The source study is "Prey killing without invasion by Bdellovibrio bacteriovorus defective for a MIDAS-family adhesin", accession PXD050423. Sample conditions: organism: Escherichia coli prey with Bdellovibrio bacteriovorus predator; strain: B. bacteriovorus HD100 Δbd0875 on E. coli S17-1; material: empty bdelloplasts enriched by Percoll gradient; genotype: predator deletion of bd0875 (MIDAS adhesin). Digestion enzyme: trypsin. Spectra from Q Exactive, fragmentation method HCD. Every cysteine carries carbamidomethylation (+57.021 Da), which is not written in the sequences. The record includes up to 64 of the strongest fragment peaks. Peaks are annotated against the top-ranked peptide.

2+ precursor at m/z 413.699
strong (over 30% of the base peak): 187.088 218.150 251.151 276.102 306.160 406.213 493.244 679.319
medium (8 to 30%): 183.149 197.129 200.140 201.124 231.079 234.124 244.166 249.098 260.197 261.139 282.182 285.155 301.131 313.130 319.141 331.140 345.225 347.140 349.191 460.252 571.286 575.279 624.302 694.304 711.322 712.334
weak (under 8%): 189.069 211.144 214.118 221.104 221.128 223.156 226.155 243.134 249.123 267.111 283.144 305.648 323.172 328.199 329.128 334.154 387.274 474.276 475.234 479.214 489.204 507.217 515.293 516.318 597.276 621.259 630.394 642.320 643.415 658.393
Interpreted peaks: 493.244 y5+; 218.150 y2+; 306.160 a2+; 276.102 internal SGM; 679.319 y6+; 406.213 y4+; 200.140 y2-H2O+; 347.140 internal SGMA; 313.130 internal WSG-H2O; 349.191 y3+; 331.140 internal WSG; 201.124 y2-NH3+; 475.234 y5-H2O+; 334.154 b2+
Best candidate: FWSGMAK 0.99
Mods: none; Chemical formula: C39H55N9O9S; Calculated monoisotopic mass: 825.3843 Da; Matched intensity: 48%; Backbone bonds with an ion: 5 of 6; Termini: one end was not made by the enzyme; Residues the ladder does not order: A6-K7